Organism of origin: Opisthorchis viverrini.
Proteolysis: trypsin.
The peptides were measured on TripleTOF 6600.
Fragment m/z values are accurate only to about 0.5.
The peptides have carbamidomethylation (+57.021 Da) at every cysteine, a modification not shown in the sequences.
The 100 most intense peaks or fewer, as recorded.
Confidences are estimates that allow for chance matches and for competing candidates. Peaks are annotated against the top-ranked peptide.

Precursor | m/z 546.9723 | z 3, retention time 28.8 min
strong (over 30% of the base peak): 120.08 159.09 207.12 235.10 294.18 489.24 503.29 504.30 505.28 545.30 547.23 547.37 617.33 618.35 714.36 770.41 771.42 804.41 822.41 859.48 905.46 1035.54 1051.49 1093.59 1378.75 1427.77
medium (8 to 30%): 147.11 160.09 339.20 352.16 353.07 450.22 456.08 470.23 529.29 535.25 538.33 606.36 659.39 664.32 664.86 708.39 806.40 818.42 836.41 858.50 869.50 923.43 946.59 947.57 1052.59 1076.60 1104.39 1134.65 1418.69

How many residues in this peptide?
It has 14 residues.

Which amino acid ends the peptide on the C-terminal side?
K (lysine).

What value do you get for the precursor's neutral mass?
In daltons, 1637.895, from (m/z − 1.00728) × 3.

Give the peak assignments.
147.11,y1+
294.18,y2+
353.07,y6++
946.59,y8+
538.33,y9++
714.36,y12++
770.41,y13++
806.40,b7+
617.33,b11++
529.29,y9-H2O++
664.32,y11++ or b12-H2O++
120.08,immonium F

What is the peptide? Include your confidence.
VLVDHEIEVTPIFK
Probability correct: 99%
Could also be: -